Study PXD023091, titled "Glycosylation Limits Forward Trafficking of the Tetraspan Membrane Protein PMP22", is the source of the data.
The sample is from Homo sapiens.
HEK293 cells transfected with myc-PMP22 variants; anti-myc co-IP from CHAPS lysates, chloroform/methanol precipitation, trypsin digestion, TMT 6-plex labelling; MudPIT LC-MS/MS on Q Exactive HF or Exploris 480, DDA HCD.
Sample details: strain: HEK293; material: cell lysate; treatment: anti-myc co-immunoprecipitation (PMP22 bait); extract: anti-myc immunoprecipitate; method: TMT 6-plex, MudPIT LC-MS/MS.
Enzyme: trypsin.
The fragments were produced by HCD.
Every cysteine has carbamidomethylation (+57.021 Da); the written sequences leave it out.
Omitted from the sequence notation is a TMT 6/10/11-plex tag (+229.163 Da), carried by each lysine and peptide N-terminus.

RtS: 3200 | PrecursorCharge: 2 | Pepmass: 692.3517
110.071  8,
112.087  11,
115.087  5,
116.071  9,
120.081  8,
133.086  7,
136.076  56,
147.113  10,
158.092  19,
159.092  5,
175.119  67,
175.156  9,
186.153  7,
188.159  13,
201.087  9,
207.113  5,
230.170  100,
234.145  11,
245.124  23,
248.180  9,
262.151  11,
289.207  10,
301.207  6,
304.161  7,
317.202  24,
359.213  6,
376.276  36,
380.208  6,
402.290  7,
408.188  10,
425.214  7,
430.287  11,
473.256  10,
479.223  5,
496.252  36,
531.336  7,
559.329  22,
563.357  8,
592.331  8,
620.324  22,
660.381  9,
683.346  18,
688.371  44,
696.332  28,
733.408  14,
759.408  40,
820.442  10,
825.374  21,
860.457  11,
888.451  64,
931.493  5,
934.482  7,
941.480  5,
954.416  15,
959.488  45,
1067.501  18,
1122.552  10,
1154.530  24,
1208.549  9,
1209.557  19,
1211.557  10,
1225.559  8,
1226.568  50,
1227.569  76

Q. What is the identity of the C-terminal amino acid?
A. Arginine, symbol R.

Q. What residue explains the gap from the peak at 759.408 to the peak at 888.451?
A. Subtraction gives 129.043, which matches the residue mass of glutamate (E) (129.043).

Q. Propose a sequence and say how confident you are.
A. SLEEAEAYSR
How sure: near certain
Alternative assignments: nothing close

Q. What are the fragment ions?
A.
m/z 112.087: R-NH3 immonium
m/z 136.076: Y immonium
m/z 158.092: y1-NH3
m/z 175.119: y1
m/z 201.087: internal EA
m/z 230.170: intact tag
m/z 245.124: y2-NH3
m/z 262.151: y2
m/z 289.207: a1
m/z 317.202: b1
m/z 402.290: a2
m/z 408.188: y3-NH3
m/z 425.214: y3
m/z 430.287: b2
m/z 479.223: y4-NH3
m/z 496.252: y4
m/z 531.336: a3
m/z 559.329: b3
m/z 660.381: a4
m/z 683.346: p-H2O++
m/z 688.371: b4
m/z 696.332: y6
m/z 759.408: b5
m/z 825.374: y7
m/z 860.457: a6
m/z 888.451: b6
m/z 931.493: a7
m/z 941.480: b7-H2O
m/z 954.416: y8
m/z 959.488: b7
m/z 1067.501: y9
m/z 1122.552: b8

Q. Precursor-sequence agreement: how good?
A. Against the calculated m/z of 692.3513, the error is +0.6 ppm.

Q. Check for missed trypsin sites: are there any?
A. Zero.